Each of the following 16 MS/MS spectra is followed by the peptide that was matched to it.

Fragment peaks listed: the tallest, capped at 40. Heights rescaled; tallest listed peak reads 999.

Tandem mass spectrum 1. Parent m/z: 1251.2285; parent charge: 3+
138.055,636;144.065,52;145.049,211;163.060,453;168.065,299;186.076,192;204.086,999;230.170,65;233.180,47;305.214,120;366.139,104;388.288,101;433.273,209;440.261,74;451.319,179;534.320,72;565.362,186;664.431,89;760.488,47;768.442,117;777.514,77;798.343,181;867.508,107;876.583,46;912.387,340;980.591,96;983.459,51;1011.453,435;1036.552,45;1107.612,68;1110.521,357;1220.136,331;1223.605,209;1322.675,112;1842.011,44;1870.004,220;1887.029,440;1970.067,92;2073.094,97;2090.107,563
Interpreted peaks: 451.319 y1 +K[+304.2071], 565.362 y2 +N, 664.431 y3 +V, 777.514 y4 +I, 876.583 y5 +V, 433.273 b1 +[+304.2071]-Q, 534.320 b2 +T, 798.343 b4 +C[+45.9877]D, 912.387 b5 +N, 1011.453 b6 +V, 1110.521 b7 +V, 1223.605 b8 +I, 1322.675 b9 +V, 760.488 y4-NH3, 983.459 a6, 138.055 HexNAc fragment, 144.065 HexNAc fragment, 168.065 HexNAc-2H2O, 186.076 HexNAc-H2O, 204.086 HexNAc, 366.139 HexHexNAc, 1887.029 Y0, 2090.107 Y1, 305.214 cleaved tag
Best match: [+304.2071]-QTC[+45.9877]DNVVIVN[+1864.6342]K[+304.2071]
Reliability: 0.90
Lower-ranked matches: none found

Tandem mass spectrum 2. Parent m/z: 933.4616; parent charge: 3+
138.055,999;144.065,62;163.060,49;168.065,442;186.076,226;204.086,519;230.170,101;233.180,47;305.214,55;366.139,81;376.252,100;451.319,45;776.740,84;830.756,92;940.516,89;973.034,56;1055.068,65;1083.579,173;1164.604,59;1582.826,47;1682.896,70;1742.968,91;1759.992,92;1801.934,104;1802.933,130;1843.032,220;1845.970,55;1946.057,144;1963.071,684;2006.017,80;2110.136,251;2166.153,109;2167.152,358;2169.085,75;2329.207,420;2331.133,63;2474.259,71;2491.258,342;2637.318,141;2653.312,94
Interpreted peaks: 451.319 y1 +K[+304.2071], 376.252 b1 +[+304.2071]-A, 940.516 b6, 138.055 HexNAc fragment, 144.065 HexNAc fragment, 168.065 HexNAc-2H2O, 186.076 HexNAc-H2O, 204.086 HexNAc, 366.139 HexHexNAc, 776.740 Y3+++, 830.756 Y4+++, 1055.068 Y1+Fuc++, 1083.579 Y2++, 1164.604 Y3++, 1759.992 Y0, 1963.071 Y1, 2166.153 Y2, 305.214 cleaved tag
Best match: [+304.2071]-ASSSFRPN[+1038.3751]GTK[+304.2071]
Reliability: 0.90
Lower-ranked matches: none found

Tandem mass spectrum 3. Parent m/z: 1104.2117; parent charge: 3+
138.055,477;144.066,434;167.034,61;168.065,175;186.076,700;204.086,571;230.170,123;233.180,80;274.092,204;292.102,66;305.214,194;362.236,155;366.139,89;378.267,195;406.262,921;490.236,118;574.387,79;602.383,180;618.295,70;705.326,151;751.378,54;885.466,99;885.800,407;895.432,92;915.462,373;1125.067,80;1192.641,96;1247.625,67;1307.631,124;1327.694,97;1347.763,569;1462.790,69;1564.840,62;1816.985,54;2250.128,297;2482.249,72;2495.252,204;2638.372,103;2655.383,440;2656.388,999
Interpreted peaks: 490.236 y5, 618.295 y6 +Q, 705.326 y7 +S, 915.462 y9 +PL, 1347.763 y10 +K[+304.2071], 1462.790 y11 +D, 1816.985 y15, 1125.067 y19++, 406.262 b1 +[+304.2071]-T, 602.383 b3 +PV, 751.378 b4 +C[+45.9877], 895.432 b6 +SG, 1307.631 b10, 378.267 a1, 574.387 a3, 138.055 HexNAc fragment, 144.066 HexNAc fragment, 168.065 HexNAc-2H2O, 186.076 HexNAc-H2O, 204.086 HexNAc, 274.092 NeuAc-H2O, 292.102 NeuAc, 366.139 HexHexNAc, 885.466 Y0+++, 1327.694 Y0++, 305.214 cleaved tag
Best match: [+304.2071]-TPVC[+45.9877]SGPVTDK[+304.2071]PLSQGNSGR, carrying O-linked sugar of composition HexNAc1Hex1NeuAc1 (+656.228 Da) at an undetermined site
Reliability: 0.90
Lower-ranked matches: none found

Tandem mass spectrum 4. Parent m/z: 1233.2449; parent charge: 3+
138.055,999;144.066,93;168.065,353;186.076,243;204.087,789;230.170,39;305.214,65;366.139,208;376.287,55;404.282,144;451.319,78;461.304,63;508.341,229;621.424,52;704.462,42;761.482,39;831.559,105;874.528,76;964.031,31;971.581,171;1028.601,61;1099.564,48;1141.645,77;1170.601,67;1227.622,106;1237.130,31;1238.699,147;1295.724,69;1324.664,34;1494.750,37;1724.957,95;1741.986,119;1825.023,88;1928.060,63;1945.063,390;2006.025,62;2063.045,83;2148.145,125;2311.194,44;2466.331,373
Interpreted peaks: 451.319 y1 +K[+304.2071], 508.341 y2 +G, 621.424 y3 +L, 831.559 y5 +PL, 138.055 HexNAc fragment, 144.066 HexNAc fragment, 168.065 HexNAc-2H2O, 186.076 HexNAc-H2O, 204.087 HexNAc, 366.139 HexHexNAc, 1741.986 Y0, 1945.063 Y1, 2148.145 Y2, 305.214 cleaved tag
Best match: [+304.2071]-NGSSSSSPLLGK[+304.2071], glycosylated (about 1956 Da of glycan, composition uncertain)
Reliability: 0.90
Lower-ranked matches: none found

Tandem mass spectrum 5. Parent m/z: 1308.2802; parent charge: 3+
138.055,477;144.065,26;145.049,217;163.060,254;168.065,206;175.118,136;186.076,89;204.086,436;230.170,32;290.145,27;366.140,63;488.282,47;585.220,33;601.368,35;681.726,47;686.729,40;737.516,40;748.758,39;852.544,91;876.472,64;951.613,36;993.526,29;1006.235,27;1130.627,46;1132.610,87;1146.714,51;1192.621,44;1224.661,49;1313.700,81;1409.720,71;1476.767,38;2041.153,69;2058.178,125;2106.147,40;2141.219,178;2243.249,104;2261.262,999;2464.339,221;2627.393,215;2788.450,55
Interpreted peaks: 175.118 y1 +R, 290.145 y2 +D, 488.282 y4 +VV, 601.368 y5 +I, 737.516 b1 +[+304.2071]-K[+304.2071], 852.544 b2 +D, 951.613 b3 +V, 138.055 HexNAc fragment, 144.065 HexNAc fragment, 168.065 HexNAc-2H2O, 186.076 HexNAc-H2O, 204.086 HexNAc, 366.140 HexHexNAc, 686.729 Y0+++, 1313.700 Y3++, 2058.178 Y0, 2261.262 Y1, 2464.339 Y2, 2788.450 Y4
Best match: [+304.2071]-K[+304.2071]DVN[+1864.6342]YTQIVVDR
Reliability: 0.90
Lower-ranked matches: none found

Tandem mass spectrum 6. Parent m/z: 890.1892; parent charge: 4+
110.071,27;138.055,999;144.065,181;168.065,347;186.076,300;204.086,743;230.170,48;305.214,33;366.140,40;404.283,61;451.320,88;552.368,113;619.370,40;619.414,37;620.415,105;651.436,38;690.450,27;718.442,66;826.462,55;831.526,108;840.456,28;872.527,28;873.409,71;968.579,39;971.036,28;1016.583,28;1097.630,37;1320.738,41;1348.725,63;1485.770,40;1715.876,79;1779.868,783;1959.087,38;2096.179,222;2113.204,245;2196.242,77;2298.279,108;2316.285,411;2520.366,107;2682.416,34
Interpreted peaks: 451.320 y1 +K[+304.2071], 552.368 y2 +T, 651.436 y3 +V, 1016.583 y7, 404.283 b1 +[+304.2071]-V, 619.370 b3 +SQ, 718.442 b4 +V, 831.526 b5 +L, 968.579 b6 +H, 1097.630 b7 +E, 1348.725 b10 +GGH, 690.450 a4, 1320.738 a10, 138.055 HexNAc fragment, 144.065 HexNAc fragment, 168.065 HexNAc-2H2O, 186.076 HexNAc-H2O, 204.086 HexNAc, 366.140 HexHexNAc, 840.456 Y2+++, 2113.204 Y0, 2316.285 Y1, 110.071 Imm-H, 305.214 cleaved tag
Best match: [+304.2071]-VSQVLHEGGHNVTK[+304.2071] plus an N-glycan near 1445 Da; its composition is open
Reliability: 0.90
Lower-ranked matches: none found

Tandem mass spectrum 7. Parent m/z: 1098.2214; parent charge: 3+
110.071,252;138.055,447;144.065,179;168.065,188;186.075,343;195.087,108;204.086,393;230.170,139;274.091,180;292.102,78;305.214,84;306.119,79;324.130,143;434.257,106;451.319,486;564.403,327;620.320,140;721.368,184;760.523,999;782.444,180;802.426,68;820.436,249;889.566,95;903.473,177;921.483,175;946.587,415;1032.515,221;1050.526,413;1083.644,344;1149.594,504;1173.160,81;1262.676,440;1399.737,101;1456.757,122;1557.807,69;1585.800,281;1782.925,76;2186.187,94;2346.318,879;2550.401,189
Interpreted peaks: 451.319 y1 +K[+304.2071], 564.403 y2 +I, 760.523 y4 +PV, 889.566 y5 +E, 946.587 y6 +G, 1083.644 y7 +H, 434.257 b1 +[+304.2071]-E, 620.320 b3 +GE, 721.368 b4 +T, 820.436 b5 +V, 921.483 b6 +T, 1050.526 b7 +E, 1149.594 b8 +V, 1262.676 b9 +I, 1399.737 b10 +H, 1456.757 b11 +G, 1585.800 b12 +E, 802.426 b5-H2O, 903.473 b6-H2O, 1032.515 b7-H2O, 1557.807 a12, 138.055 HexNAc fragment, 144.065 HexNAc fragment, 168.065 HexNAc-2H2O, 186.075 HexNAc-H2O, 204.086 HexNAc, 274.091 NeuAc-H2O, 292.102 NeuAc, 782.444 Y0+++, 1173.160 Y0++, 195.087 HG internal, 306.119 HGE-H2O internal, 324.130 HGE internal, 110.071 Imm-H, 305.214 cleaved tag
Best match: [+304.2071]-EGETVTEVIHGEPVIK[+304.2071] and O-linked sugar of composition HexNAc1Hex1NeuAc2 (+947.323 Da), position not fixed by the fragments
Reliability: 0.90
Lower-ranked matches: none found

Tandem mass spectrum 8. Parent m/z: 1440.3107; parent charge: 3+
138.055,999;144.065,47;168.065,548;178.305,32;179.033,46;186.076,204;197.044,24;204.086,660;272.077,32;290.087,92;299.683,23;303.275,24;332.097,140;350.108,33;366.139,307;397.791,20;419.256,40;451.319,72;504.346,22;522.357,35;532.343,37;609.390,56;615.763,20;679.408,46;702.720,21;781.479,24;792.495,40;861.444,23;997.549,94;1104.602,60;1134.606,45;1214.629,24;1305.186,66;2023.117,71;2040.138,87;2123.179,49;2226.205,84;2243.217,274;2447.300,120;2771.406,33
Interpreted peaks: 451.319 y1 +K[+304.2071], 522.357 y2 +A, 609.390 y3 +S, 781.479 y5 +TA, 997.549 y7 +SE, 1134.606 y8 +H, 419.256 b1 +[+304.2071]-N, 532.343 b2 +L, 679.408 b3 +F, 792.495 b4 +L, 504.346 a2, 138.055 HexNAc fragment, 144.065 HexNAc fragment, 168.065 HexNAc-2H2O, 186.076 HexNAc-H2O, 204.086 HexNAc, 366.139 HexHexNAc, 2040.138 Y0, 2243.217 Y1
Best match: [+304.2071]-NLFLNHSETASAK[+304.2071] with an N-glycan of about 2279 Da, composition not settled
Reliability: 0.90
Lower-ranked matches: none found

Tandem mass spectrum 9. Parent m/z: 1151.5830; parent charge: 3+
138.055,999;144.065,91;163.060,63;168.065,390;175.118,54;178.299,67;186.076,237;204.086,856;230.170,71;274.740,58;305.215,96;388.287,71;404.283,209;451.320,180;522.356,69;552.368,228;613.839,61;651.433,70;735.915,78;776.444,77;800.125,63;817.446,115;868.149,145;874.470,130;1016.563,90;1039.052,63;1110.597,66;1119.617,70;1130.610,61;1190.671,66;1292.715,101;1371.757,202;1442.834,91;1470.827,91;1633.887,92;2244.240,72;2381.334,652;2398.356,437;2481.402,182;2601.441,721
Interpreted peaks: 451.320 y1 +K[+304.2071], 552.368 y2 +T, 651.433 y3 +V, 404.283 b1 +[+304.2071]-V, 1016.563 b6, 1130.610 b7 +N, 1371.757 b9 +LQ, 1470.827 b10 +V, 735.915 b10++, 1633.887 b11 +Y, 817.446 b11++, 874.470 b12++ +N, 613.839 b8-NH3++, 1442.834 a10, 138.055 HexNAc fragment, 144.065 HexNAc fragment, 168.065 HexNAc-2H2O, 186.076 HexNAc-H2O, 204.086 HexNAc, 800.125 Y0+++, 2398.356 Y0, 2601.441 Y1, 305.215 cleaved tag
Best match: [+304.2071]-VPTREENLQVYN[+1054.3700]VTK[+304.2071]
Reliability: 0.90
Lower-ranked matches: none found

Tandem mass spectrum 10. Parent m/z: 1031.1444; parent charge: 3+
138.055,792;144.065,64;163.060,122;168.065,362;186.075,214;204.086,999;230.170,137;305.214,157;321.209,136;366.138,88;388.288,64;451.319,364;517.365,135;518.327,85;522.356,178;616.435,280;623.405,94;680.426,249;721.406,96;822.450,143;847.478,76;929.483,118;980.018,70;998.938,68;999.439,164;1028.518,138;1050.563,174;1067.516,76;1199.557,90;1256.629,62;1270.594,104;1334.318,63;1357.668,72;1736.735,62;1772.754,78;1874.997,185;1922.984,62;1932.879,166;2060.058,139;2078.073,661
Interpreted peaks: 451.319 y1 +K[+304.2071], 522.356 y2 +A, 623.405 y3 +T, 680.426 y4 +G, 1028.518 y7 +C[+45.9877]AQ, 1256.629 y9 +LD, 1357.668 y10 +T, 518.327 b2 +[+304.2071]-NV, 847.478 b5 +TLD, 1067.516 b7 +C[+45.9877]A, 138.055 HexNAc fragment, 144.065 HexNAc fragment, 168.065 HexNAc-2H2O, 186.075 HexNAc-H2O, 204.086 HexNAc, 366.138 HexHexNAc, 1874.997 Y0, 2078.073 Y1, 305.214 cleaved tag
Best match: [+304.2071]-N[+1216.4229]VTLDC[+45.9877]AQGTAK[+304.2071]
Reliability: 0.90
Lower-ranked matches: none found

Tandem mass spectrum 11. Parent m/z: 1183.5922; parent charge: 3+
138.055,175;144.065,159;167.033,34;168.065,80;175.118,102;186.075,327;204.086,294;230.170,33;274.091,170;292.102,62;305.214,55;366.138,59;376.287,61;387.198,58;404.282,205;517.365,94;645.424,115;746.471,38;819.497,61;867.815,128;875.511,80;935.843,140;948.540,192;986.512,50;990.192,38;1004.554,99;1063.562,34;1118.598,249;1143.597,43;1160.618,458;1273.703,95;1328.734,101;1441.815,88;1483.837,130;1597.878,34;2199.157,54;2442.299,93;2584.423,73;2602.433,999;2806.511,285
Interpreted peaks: 175.118 y1 +R, 387.198 y3 +PD, 819.497 y4 +K[+304.2071], 948.540 y5 +E, 1063.562 y6 +D, 1160.618 y7 +P, 1273.703 y8 +L, 1483.837 y10 +PL, 1597.878 y11 +N, 404.282 b1 +[+304.2071]-V, 517.365 b2 +L, 645.424 b3 +Q, 746.471 b4 +T, 875.511 b5 +E, 1004.554 b6 +E, 1118.598 b7 +N, 1328.734 b9 +PL, 1441.815 b10 +L, 1143.597 y7-NH3, 376.287 a1, 138.055 HexNAc fragment, 144.065 HexNAc fragment, 168.065 HexNAc-2H2O, 186.075 HexNAc-H2O, 204.086 HexNAc, 274.091 NeuAc-H2O, 292.102 NeuAc, 366.138 HexHexNAc, 867.815 Y0+++, 986.512 PDEK[+304.2071]PD internal, 305.214 cleaved tag
Best match: [+304.2071]-VLQT[+947.3230]EENPLLPDEK[+304.2071]PDR
Reliability: 0.90
Lower-ranked matches: none found

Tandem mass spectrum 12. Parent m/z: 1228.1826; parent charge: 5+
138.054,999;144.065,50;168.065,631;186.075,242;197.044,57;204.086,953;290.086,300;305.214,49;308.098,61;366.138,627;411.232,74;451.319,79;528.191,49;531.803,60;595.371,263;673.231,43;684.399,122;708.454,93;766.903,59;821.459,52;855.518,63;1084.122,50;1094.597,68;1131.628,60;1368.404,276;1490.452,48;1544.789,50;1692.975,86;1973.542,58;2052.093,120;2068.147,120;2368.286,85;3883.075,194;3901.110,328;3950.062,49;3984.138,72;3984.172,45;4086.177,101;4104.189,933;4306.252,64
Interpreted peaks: 451.319 y1 +K[+304.2071], 595.371 y3 +GS, 708.454 y4 +I, 855.518 y5 +F, 1131.628 y7 +EF, 1692.975 y9 +K[+304.2071]E, 2068.147 y12 +FLD, 1084.122 y13++ +V, 2368.286 y15 +SN, 684.399 b3 +[+304.2071]-ELH, 821.459 b4 +H, 411.232 b4++, 531.803 b6++ +LQ, 766.903 b10++, 138.054 HexNAc fragment, 144.065 HexNAc fragment, 168.065 HexNAc-2H2O, 186.075 HexNAc-H2O, 204.086 HexNAc, 290.086 NeuGc-H2O, 308.098 NeuGc, 366.138 HexHexNAc, 528.191 Hex2HexNAc, 1368.404 Y1+++, 2052.093 Y1++, 4306.252 Y2, 305.214 cleaved tag
Best match: [+304.2071]-ELHHLQEQN[+2236.7623]VSNVFLDK[+304.2071]EEFFIGSK[+304.2071]
Reliability: 0.90
Lower-ranked matches: none found

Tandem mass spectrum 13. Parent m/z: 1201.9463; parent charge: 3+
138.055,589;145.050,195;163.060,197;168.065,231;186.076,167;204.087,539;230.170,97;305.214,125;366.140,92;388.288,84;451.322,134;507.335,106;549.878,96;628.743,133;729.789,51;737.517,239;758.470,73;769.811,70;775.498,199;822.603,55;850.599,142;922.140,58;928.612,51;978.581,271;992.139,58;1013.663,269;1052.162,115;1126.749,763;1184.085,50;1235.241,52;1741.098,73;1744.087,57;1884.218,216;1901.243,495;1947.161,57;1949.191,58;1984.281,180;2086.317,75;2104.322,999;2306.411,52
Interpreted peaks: 451.322 y1 +K[+304.2071], 775.498 y4 +PLN, 737.517 b1 +[+304.2071]-K[+304.2071], 850.599 b2 +I, 1013.663 b3 +Y, 507.335 b3++, 1126.749 b4 +I, 758.470 y4-NH3, 822.603 a2, 138.055 HexNAc fragment, 168.065 HexNAc-2H2O, 186.076 HexNAc-H2O, 204.087 HexNAc, 366.140 HexHexNAc, 769.811 Y2+++, 1235.241 Y3++, 1901.243 Y0, 2104.322 Y1, 305.214 cleaved tag
Best match: [+304.2071]-K[+304.2071]IYIPLN[+1702.5813]K[+304.2071]
Reliability: 0.90
Lower-ranked matches: none found

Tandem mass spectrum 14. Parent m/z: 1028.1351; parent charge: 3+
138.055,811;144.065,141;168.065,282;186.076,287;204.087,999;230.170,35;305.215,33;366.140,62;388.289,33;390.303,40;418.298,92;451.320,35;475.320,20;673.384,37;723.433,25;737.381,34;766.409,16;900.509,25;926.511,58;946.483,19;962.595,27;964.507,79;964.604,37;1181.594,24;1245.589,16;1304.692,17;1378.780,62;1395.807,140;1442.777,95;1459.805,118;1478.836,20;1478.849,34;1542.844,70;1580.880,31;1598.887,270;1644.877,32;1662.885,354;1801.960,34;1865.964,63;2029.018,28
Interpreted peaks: 451.320 y1 +K[+304.2071], 723.433 y4 +GTN, 418.298 b1 +[+304.2071]-I, 475.320 b2 +G, 737.381 b4 +M[+15.9949]D, 673.384 b4-CH4SO, 390.303 a1, 138.055 HexNAc fragment, 144.065 HexNAc fragment, 168.065 HexNAc-2H2O, 186.076 HexNAc-H2O, 204.087 HexNAc, 366.140 HexHexNAc, 1459.805 Y0, 1662.885 Y1, 1865.964 Y2, 305.215 cleaved tag
Best match: [+304.2071]-IGM[+15.9949]DGTN[+1622.5816]K[+304.2071]
Reliability: 0.90
Lower-ranked matches: none found

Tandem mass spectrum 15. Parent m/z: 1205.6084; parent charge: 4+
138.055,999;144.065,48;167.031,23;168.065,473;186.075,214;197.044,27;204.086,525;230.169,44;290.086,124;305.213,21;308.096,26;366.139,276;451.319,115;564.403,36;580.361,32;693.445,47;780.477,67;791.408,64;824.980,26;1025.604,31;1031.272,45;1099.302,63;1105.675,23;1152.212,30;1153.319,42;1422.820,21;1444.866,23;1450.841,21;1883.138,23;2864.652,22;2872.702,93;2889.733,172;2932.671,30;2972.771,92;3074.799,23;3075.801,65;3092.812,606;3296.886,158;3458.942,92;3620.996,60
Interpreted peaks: 451.319 y1 +K[+304.2071], 564.403 y2 +I, 693.445 y3 +E, 780.477 y4 +S, 791.408 b4, 1450.841 b7 +NLK[+304.2071], 1883.138 b8 +K[+304.2071], 138.055 HexNAc fragment, 144.065 HexNAc fragment, 168.065 HexNAc-2H2O, 186.075 HexNAc-H2O, 204.086 HexNAc, 290.086 NeuGc-H2O, 308.096 NeuGc, 366.139 HexHexNAc, 1099.302 Y2+++, 1153.319 Y3+++, 2889.733 Y0, 3092.812 Y1, 305.213 cleaved tag
Best match: [+304.2071]-ELEDNLK[+304.2071]K[+304.2071]N[+1929.6719]ISEIK[+304.2071]
Reliability: 0.90
Lower-ranked matches: none found

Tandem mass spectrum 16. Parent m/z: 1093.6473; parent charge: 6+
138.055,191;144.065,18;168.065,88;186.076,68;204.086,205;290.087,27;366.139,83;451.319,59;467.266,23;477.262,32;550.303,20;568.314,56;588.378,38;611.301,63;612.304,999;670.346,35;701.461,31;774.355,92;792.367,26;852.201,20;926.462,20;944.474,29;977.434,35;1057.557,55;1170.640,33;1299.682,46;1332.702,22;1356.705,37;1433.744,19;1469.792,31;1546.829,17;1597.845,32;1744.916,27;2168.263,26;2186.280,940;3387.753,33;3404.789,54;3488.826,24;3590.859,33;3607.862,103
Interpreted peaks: 451.319 y1 +K[+304.2071], 588.378 y2 +H, 701.461 y3 +I, 1332.702 y9, 1433.744 y10 +T, 1546.829 y11 +L, 477.262 b2 +[+304.2071]-GD, 944.474 b6, 1057.557 b7 +I, 1170.640 b8 +L, 1299.682 b9 +E, 1356.705 b10 +G, 1469.792 b11 +L, 1597.845 b12 +Q, 1744.916 b13 +F, 926.462 b6-H2O, 670.346 b10-NH3++, 138.055 HexNAc fragment, 144.065 HexNAc fragment, 168.065 HexNAc-2H2O, 186.076 HexNAc-H2O, 204.086 HexNAc, 366.139 HexHexNAc, 3404.789 Y0, 3607.862 Y1
Best match: [+304.2071]-GDTHTQILEGLQFNLTQTSEADIHK[+304.2071] with an N-glycan of about 3152 Da, composition not settled
Reliability: 0.90
Lower-ranked matches: none found

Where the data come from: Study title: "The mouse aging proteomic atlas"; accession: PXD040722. Material from Mus musculus was analysed. Proteomic atlas of aging across eight mouse tissues (aorta, brain, heart, kidney, liver, lung, gastrocnemius muscle, abdominal skin) from male mice aged 6, 15, 24 and 30 months, with 4 biological replicates per age. Whole-tissue lysates and, for five tissues, a low-soluble protein-enriched fraction were analysed with TMT16plex labelling, so each multiplexed run combines all ages. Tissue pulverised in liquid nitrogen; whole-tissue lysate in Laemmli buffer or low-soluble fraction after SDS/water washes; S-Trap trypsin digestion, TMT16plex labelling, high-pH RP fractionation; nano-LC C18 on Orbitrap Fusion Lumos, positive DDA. Enzymatic digestion was performed using trypsin. The instrument was Orbitrap Fusion Lumos.